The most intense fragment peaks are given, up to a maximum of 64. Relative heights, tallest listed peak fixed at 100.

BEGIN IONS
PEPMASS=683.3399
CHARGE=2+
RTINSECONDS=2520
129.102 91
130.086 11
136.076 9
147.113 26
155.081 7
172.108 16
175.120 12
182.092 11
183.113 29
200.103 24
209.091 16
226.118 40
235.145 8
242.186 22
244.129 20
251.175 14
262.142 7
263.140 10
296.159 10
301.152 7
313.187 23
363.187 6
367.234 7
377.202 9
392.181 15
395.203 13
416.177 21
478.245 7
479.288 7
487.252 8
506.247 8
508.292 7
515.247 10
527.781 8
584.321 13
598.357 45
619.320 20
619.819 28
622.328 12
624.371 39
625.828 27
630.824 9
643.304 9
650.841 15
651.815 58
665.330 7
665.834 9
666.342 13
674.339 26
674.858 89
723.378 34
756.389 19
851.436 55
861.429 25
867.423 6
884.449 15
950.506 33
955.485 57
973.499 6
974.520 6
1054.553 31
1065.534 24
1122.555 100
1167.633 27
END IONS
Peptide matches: {"DKGDVQTNLGYR": 0.99}
Modifications: none; Molecular formula: C57H92N18O21; Calculated monoisotopic mass: 1364.6684 Da; Mass error: -2.3 ppm; Intensity explained: 34%; Cleavages seen: 10 of 11; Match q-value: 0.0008; Observed mass: 1364.665 Da
Annotated peaks:
y10 1122.56
y7 851.44
b2-H2O 226.12
y6 723.38
y8 950.51
y11++ 625.83
p-H2O++ 674.34
y9 1065.53
b4 416.18
b2 244.13
y3 395.20
y5 622.33
y1 175.12
b5 515.25
Imm-Y 136.08
b6 643.30
b10-NH3++ 506.25
a5 487.25
y4 508.29
b3 301.15

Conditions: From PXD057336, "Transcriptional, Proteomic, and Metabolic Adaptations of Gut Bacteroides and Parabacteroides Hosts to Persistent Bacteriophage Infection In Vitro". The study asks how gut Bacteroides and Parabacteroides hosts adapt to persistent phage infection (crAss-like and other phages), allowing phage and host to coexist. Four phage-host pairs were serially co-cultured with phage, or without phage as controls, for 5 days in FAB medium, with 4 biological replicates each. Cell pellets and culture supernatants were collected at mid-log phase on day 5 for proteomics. The proteins underwent trypsin digestion. Instrument used: Orbitrap Exploris 480. Fragmentation used: HCD.